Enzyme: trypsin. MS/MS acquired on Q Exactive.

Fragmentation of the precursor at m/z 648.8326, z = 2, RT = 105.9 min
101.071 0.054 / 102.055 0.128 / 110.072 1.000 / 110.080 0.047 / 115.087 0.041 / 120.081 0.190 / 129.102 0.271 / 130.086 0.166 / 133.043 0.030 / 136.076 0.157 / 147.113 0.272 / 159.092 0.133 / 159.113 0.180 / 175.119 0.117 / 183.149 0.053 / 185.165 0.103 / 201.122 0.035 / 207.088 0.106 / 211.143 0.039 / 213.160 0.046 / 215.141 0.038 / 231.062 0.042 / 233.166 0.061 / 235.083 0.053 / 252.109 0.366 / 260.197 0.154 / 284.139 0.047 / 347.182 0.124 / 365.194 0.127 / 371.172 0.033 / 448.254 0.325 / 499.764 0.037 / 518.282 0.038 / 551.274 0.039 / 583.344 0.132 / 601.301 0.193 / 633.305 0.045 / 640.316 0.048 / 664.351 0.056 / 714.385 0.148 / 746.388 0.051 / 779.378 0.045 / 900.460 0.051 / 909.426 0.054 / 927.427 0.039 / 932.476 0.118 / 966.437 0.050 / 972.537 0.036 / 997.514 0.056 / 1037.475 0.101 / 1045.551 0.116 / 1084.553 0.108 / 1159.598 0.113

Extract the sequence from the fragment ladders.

The uncharged mass of the precursor at m/z 648.8326 (2+) is 1295.651 Da.

y series | from C-terminus | start H2O + H+ (19.018):
y1 147.113: +128.095 = K
y2 260.197: +113.084 = L/I
y4 518.282: +258.085 = perhaps E + E
y5 633.305: +115.023 = D
y6 746.388: +113.083 = L/I
y7 932.476: +186.088 = W
y8 1045.551: +113.075 = L/I
y9 1159.598: +114.047 = N
End of the y ladder to MH+: 137.06 = H

We read the b series from the N-terminus, starting from a proton (1.007):
b2 252.109: +251.102 = a mass that would fit H + N
b3 365.194: +113.085 = L/I
b4 551.274: +186.080 = W
b5 664.351: +113.077 = L/I
b6 779.378: +115.027 = D
b8 1037.475: +258.097 = perhaps E + E
The whole peptide (MH+ - H2O) lies 241.17 above the last b ion, matching a mass that would fit K + L/I

Reading, N- to C-terminus: HNLWLD<258.097>LK (unresolved stretches are given as masses). L stands for leucine or isoleucine, which have the same mass.

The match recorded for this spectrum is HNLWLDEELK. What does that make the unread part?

Gap 258.097 -> EE (258.085)
The whole peptide comes to 1295.651 Da, against 1295.651 measured.

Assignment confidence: 0.99
Fragment annotation: y1 147.113 | y2 260.197 | y4 518.282 | y5 633.305 | y6 746.388 | y7 932.476 | y8 1045.551 | y9 1159.598 | b2 252.109 | b3 365.194 | b4 551.274 | b5 664.351 | b6 779.378 | b8 1037.475 | y1-H2O 129.102 | y1-NH3 130.086 | b2-NH3 235.083 | b3-H2O 347.182 | p-NH3^2+ 640.316 | imm. E 102.055 | imm. H 110.072 | imm. W 159.092